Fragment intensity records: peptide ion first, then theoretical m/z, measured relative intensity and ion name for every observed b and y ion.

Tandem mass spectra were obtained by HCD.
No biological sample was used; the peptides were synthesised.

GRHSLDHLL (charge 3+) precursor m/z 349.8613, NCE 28
132.102(20) "y1", 176.098(9) "b3^2", 214.130(13) "b2", 219.614(2) "b4^2", 245.186(7) "y2", 276.156(2) "b5^2", 333.670(23) "b6^2", 351.189(12) "b3",
382.245(3) "y3", 402.199(56) "b7^2", 438.221(7) "b4", 458.741(3) "b8^2", 497.272(6) "y4", 551.305(11) "b5", 610.356(2) "y5", 666.332(100) "b6",
697.388(1) "y6", 803.391(6) "b7"

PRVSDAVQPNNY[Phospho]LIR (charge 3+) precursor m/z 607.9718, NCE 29
175.119(7) "y1", 278.148(2) "b5^2", 288.203(4) "y2", 313.666(9) "b6^2", 363.201(6) "b7^2", 401.287(4) "y3", 427.230(7) "b8^2", 485.231(94) "y7^2",
549.261(2) "y8^2", 555.289(11) "b5", 626.326(66) "b6", 644.317(7) "y4", 725.394(63) "b7", 758.360(12) "y5", 853.453(52) "b8", 872.403(11) "y6",
969.455(100) "y7"

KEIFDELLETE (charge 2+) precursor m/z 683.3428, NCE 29
148.060(86) "y1", 249.108(100) "y2", 258.145(5) "b2", 371.229(13) "b3", 378.151(6) "y3", 491.235(5) "y4", 518.297(7) "b4", 762.367(18) "b6",
875.451(44) "b7", 988.535(43) "b8", 1117.578(42) "b9"

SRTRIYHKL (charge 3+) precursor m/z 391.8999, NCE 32
132.102(28) "y1", 244.140(10) "b2", 251.148(42) "b4^2", 260.197(18) "y2", 307.690(19) "b5^2", 389.222(52) "b6^2", 457.751(100) "b7^2", 521.799(53) "b8^2",
777.437(30) "b6"

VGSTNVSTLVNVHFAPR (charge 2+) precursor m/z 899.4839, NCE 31
157.097(4) "b2", 175.119(6) "y1", 244.129(4) "b3", 272.172(19) "y2", 343.209(23) "y3", 345.177(1) "b4", 459.220(15) "b5", 490.277(18) "y4",
558.288(14) "b6", 620.844(4) "y11^2", 627.336(35) "y5", 645.320(3) "b7", 726.405(10) "y6", 727.399(6) "y13^2", 746.368(1) "b8", 777.923(3) "y14^2",
821.439(1) "y15^2", 840.448(35) "y7", 939.516(40) "y8", 958.520(3) "b10", 1052.600(24) "y9", 1072.563(3) "b11", 1153.648(31) "y10", 1171.632(1) "b12",
1240.680(100) "y11", 1308.691(4) "b13", 1339.748(17) "y12", 1453.791(10) "y13", 1455.759(5) "b14", 1526.796(1) "b15"

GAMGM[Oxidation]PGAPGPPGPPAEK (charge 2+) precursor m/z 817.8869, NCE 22
147.113(3) "y1", 276.155(2) "y2", 317.128(3) "b4", 444.245(2) "y4", 464.163(42) "b5", 541.298(5) "y5", 561.216(4) "b6", 586.309(19) "y13^2",
598.320(2) "y6", 618.237(3) "b7", 659.827(8) "y14^2", 688.337(10) "y15^2", 689.275(57) "b8", 695.372(3) "y7", 753.858(12) "y16^2", 789.376(2) "y17^2",
792.425(10) "y8", 843.349(5) "b10", 849.446(2) "y9", 940.402(2) "b11", 946.499(100) "y10", 1017.536(4) "y11", 1074.558(4) "y12", 1094.476(4) "b13",
1171.611(94) "y13", 1318.646(1) "y14", 1359.618(2) "b16", 1375.667(2) "y15", 1488.661(4) "b17"

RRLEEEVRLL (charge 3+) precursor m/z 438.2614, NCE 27
132.102(39) "y1", 157.108(13) "b2^2", 245.186(19) "y2", 278.172(54) "b4^2", 342.693(40) "b5^2", 401.287(26) "y3", 407.214(96) "b6^2", 456.749(31) "b7^2",
500.355(100) "y4", 534.799(3) "b8^2", 578.838(6) "y9^2", 629.398(57) "y5", 758.441(40) "y6", 887.483(9) "y7", 1000.567(7) "y8"

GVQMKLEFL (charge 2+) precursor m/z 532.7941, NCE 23
132.102(71) "y1", 157.097(53) "b2", 279.170(77) "y2", 285.156(50) "b3", 393.713(3) "b7^2", 408.213(3) "y3", 416.196(8) "b4", 454.749(100) "y7^2",
467.247(15) "b8^2", 504.283(4) "y8^2", 521.297(4) "y4", 544.291(4) "b5", 649.392(31) "y5", 657.375(11) "b6", 780.432(94) "y6", 786.418(96) "b7",
908.491(92) "y7", 933.486(81) "b8"

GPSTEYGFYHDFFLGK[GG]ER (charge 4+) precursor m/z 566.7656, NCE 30
155.081(18) "b2", 175.119(7) "y1", 242.114(7) "b3", 273.653(8) "y3^2", 302.164(7) "y4^2", 304.162(9) "y2", 358.706(4) "y5^2", 472.204(3) "b5",
546.299(18) "y3", 603.321(100) "y4", 627.757(8) "b11^2", 631.817(10) "y9^2", 692.289(6) "b7", 701.291(8) "b12^2", 713.349(7) "y10^2", 716.405(21) "y5",
774.825(2) "b13^2", 786.883(5) "y11^2", 815.394(22) "y12^2", 863.473(4) "y6", 896.926(25) "y13^2", 961.447(11) "y14^2", 1010.542(3) "y7", 1125.569(5) "y8"

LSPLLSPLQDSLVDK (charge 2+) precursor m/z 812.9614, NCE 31
147.113(5) "y1", 201.123(12) "b2", 262.140(16) "y2", 298.176(31) "b3", 361.208(6) "y3", 411.260(50) "b4", 474.292(4) "y4", 507.777(13) "y9^2",
524.344(10) "b5", 551.293(5) "y10^2", 561.324(17) "y5", 611.376(4) "b6", 676.351(11) "y6", 712.903(41) "y13^2", 756.419(2) "y14^2", 804.410(10) "y7",
917.494(7) "y8", 1014.547(100) "y9", 1064.599(2) "b10", 1101.579(98) "y10", 1214.663(49) "y11", 1327.747(9) "y12", 1424.800(8) "y13"

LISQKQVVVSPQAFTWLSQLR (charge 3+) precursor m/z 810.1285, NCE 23
175.119(7) "y1", 227.175(8) "b2", 288.203(10) "y2", 399.248(2) "b7^2", 416.262(8) "y3", 448.782(8) "b8^2", 498.316(7) "b9^2", 503.294(31) "y4",
525.790(3) "y8^2", 541.832(9) "b10^2", 570.361(2) "b5", 616.378(20) "y5", 654.388(7) "b12^2", 673.864(100) "y11^2", 689.906(23) "b13^2", 717.380(32) "y12^2",
763.440(6) "b14^2", 766.915(2) "y13^2", 797.488(12) "b7", 802.457(32) "y6", 813.964(9) "b15^2", 816.449(3) "y14^2", 896.556(16) "b8", 903.505(29) "y7",
907.004(4) "b16^2", 963.546(5) "b17^2", 995.625(27) "b9", 1050.573(26) "y8", 1082.657(34) "b10", 1101.605(8) "y19^2", 1121.610(15) "y9", 1249.669(2) "y10",
1346.722(17) "y11", 1433.754(9) "y12"

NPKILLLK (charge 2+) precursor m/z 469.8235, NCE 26
147.113(36) "y1", 212.103(6) "b2", 260.197(16) "y2", 340.198(3) "b3", 364.276(31) "y6^2", 373.281(7) "y3", 412.802(100) "y7^2", 453.282(7) "b4",
486.365(12) "y4", 566.366(9) "b5", 599.449(33) "y5", 679.450(29) "b6", 727.544(20) "y6", 792.534(20) "b7", 824.597(16) "y7"

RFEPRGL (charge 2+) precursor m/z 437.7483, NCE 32
132.102(11) "y1", 189.123(15) "y2", 304.177(11) "b2", 343.690(20) "b5^2", 372.201(4) "b6^2", 433.219(92) "b3", 442.277(100) "y4", 530.272(5) "b4",
571.320(12) "y5", 718.388(31) "y6"